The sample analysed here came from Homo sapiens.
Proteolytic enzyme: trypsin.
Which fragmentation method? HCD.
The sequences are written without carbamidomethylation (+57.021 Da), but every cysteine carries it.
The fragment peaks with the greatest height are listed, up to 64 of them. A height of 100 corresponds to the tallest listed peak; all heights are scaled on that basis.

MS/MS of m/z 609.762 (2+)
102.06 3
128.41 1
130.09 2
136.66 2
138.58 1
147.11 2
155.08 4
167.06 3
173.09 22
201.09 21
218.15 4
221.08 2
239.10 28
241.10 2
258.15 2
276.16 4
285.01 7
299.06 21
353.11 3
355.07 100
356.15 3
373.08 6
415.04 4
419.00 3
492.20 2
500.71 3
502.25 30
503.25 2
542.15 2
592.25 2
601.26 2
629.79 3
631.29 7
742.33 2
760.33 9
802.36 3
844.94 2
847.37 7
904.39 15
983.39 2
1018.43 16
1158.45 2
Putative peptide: AENGSEEPEEK
Posterior probability: 0.99
Calculated mass: 1217.5048 Da
Bond coverage: 8 of 10
From protein: Pre-mRNA-processing factor 39 (PRPF39, Q86UA1)
Protein's organism: Homo sapiens
Measured neutral mass: 1217.509 Da
Residues whose order the peaks leave open: A1-E2, P8-E9
Peak labels: 502.25 = y4 | 173.09 = a2 | 201.09 = b2 | 1018.43 = y9 | 904.39 = y8 | 760.33 = y6 | 631.29 = y5 | 847.37 = y7 | 276.16 = y2 | 102.06 = immonium E | 500.71 = y9-H2O++ | 356.15 = internal EEP | 742.33 = y6-H2O | 147.11 = y1 | 258.15 = y2-H2O | 130.09 = y1-NH3